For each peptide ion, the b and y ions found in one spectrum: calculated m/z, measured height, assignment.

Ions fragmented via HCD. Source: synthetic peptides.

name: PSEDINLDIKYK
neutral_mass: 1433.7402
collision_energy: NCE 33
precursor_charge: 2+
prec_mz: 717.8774
- 147.1128 ... 330 y1
- 185.0921 ... 470 b2
- 310.1761 ... 709 y2
- 314.1347 ... 190 b3
- 429.1616 ... 999 b4
- 438.2711 ... 480 y3
- 447.2582 ... 10 y7 2+
- 503.8002 ... 20 y8 2+
- 542.2457 ... 210 b5
- 551.3552 ... 490 y4
- 561.3137 ... 30 y9 2+
- 625.8350 ... 60 y10 2+
- 644.8246 ... 50 b11 2+
- 656.2886 ... 130 b6
- 666.3821 ... 280 y5
- 669.3510 ... 140 y11 2+
- 769.3727 ... 110 b7
- 779.4662 ... 200 y6
- 884.3996 ... 310 b8
- 893.5091 ... 490 y7
- 997.4836 ... 80 b9
- 1006.5931 ... 270 y8
- 1121.6201 ... 270 y9
- 1125.5786 ... 40 b10
- 1250.6627 ... 250 y10
- 1288.6420 ... 20 b11
- 1337.6947 ... 450 y11

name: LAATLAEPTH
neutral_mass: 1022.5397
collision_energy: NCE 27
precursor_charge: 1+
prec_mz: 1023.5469
- 156.0768 ... 160 y1
- 257.1244 ... 40 y2
- 354.1772 ... 999 y3
- 357.2133 ... 60 b4
- 470.2973 ... 60 b5
- 483.2198 ... 130 y4
- 541.3344 ... 60 b6
- 554.2569 ... 140 y5
- 667.3409 ... 60 y6
- 670.3770 ... 140 b7
- 767.4298 ... 20 b8
- 768.3887 ... 60 y7
- 839.4258 ... 50 y8
- 868.4775 ... 40 b9
- 910.4629 ... 10 y9

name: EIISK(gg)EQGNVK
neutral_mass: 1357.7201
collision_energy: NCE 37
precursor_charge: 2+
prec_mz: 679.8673
- 147.1128 ... 260 y1
- 243.1339 ... 659 b2
- 246.1812 ... 150 y2
- 343.1976 ... 30 b5 2+
- 356.2180 ... 40 b3
- 360.2242 ... 110 y3
- 417.2456 ... 450 y4
- 443.2500 ... 40 b4
- 458.7460 ... 90 y7 2+
- 500.2589 ... 60 b8 2+
- 502.2620 ... 150 y8 2+
- 545.3042 ... 340 y5
- 558.8040 ... 40 y9 2+
- 674.3468 ... 639 y6
- 916.4847 ... 290 y7
- 1003.5167 ... 999 y8
- 1116.6007 ... 390 y9

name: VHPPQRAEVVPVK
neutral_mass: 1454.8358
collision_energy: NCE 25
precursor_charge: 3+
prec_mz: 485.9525
- 147.1128 ... 20 y1
- 237.1346 ... 260 b2
- 343.2340 ... 40 y3
- 557.3118 ... 10 b10 2+
- 561.8351 ... 30 y10 2+
- 610.3615 ... 999 y11 2+

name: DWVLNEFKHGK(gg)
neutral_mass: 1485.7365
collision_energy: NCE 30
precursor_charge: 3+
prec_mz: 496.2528
- 261.1557 ... 90 y1
- 302.1135 ... 699 b2
- 318.1772 ... 110 y2
- 365.7034 ... 40 y5 2+
- 401.1819 ... 90 b3
- 430.2247 ... 60 y6 2+
- 455.2361 ... 180 y3
- 487.2462 ... 440 y7 2+
- 514.2660 ... 10 b4
- 543.7881 ... 769 y8 2+
- 583.3311 ... 100 y4
- 593.3224 ... 999 y9 2+
- 686.3621 ... 20 y10 2+
- 730.3995 ... 190 y5
- 859.4421 ... 180 y6
- 973.4850 ... 290 y7
- 1086.5691 ... 30 y8

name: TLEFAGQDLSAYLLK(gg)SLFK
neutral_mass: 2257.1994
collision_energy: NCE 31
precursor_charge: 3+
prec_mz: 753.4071
- 147.1128 ... 170 y1
- 215.1390 ... 999 b2
- 294.1812 ... 280 y2
- 344.1816 ... 420 b3
- 407.2653 ... 90 y3
- 425.2633 ... 50 y6 2+
- 481.8053 ... 40 y7 2+
- 491.2500 ... 80 b4
- 494.2973 ... 450 y4
- 562.2871 ... 60 b5
- 563.3370 ... 30 y8 2+
- 619.3086 ... 20 b6
- 642.3715 ... 20 y10 2+
- 698.9136 ... 10 y11 2+
- 736.4352 ... 460 y5
- 747.3672 ... 30 b7
- 756.4271 ... 30 y12 2+
- 820.4564 ... 30 y13 2+
- 848.9670 ... 80 y14 2+
- 849.5193 ... 490 y6
- 862.3941 ... 70 b8
- 884.4856 ... 90 y15 2+
- 958.0198 ... 70 y16 2+
- 962.6033 ... 330 y7
- 975.4782 ... 20 b9
- 1022.5411 ... 40 y17 2+
- 1125.6666 ... 240 y8
- 1133.5474 ... 20 b11
- 1196.7037 ... 170 y9
- 1283.7358 ... 300 y10
- 1396.8198 ... 80 y11
- 1511.8468 ... 90 y12
- 1696.9269 ... 10 y14

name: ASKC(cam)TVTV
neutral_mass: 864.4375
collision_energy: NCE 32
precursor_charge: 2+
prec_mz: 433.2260
- 118.0863 ... 549 y1
- 159.0764 ... 110 b2
- 219.1339 ... 999 y2
- 287.1714 ... 60 b3
- 374.6866 ... 110 b7 2+
- 447.2020 ... 100 b4
- 548.2497 ... 310 b5
- 647.3181 ... 180 b6
- 707.3756 ... 90 y6
- 748.3658 ... 50 b7
- 794.4077 ... 50 y7

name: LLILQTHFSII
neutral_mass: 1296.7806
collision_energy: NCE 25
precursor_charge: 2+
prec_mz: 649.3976
- 132.1019 ... 160 y1
- 227.1754 ... 999 b2
- 245.1860 ... 180 y2
- 332.2180 ... 10 y3
- 340.2595 ... 360 b3
- 453.3435 ... 80 b4
- 479.2864 ... 30 y4
- 479.7715 ... 20 y8 2+
- 483.7922 ... 20 b8 2+
- 527.3082 ... 290 b9 2+
- 536.3135 ... 120 y9 2+
- 581.4021 ... 20 b5
- 583.8502 ... 40 b10 2+
- 592.8555 ... 40 y10 2+
- 616.3453 ... 60 y5
- 717.3930 ... 130 y6
- 819.5087 ... 40 b7
- 845.4516 ... 230 y7
- 958.5356 ... 539 y8
- 966.5771 ... 50 b8
- 1053.6091 ... 380 b9
- 1071.6198 ... 599 y9
- 1166.6932 ... 120 b10
- 1184.7037 ... 50 y10

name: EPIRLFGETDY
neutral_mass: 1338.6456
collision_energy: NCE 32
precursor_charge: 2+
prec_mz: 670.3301
- 182.0812 ... 999 y1
- 227.1026 ... 20 b2
- 297.1081 ... 689 y2
- 398.1558 ... 150 y3
- 407.2345 ... 10 b7 2+
- 496.2878 ... 100 b4
- 584.2198 ... 20 y5
- 605.8088 ... 20 y10 2+
- 609.3719 ... 80 b5
- 731.2883 ... 20 y6
- 756.4403 ... 170 b6
- 813.4617 ... 130 b7
- 942.5043 ... 390 b8
- 1000.4734 ... 160 y8
- 1043.5520 ... 180 b9
- 1113.5575 ... 70 y9
- 1158.5790 ... 480 b10
- 1210.6102 ... 20 y10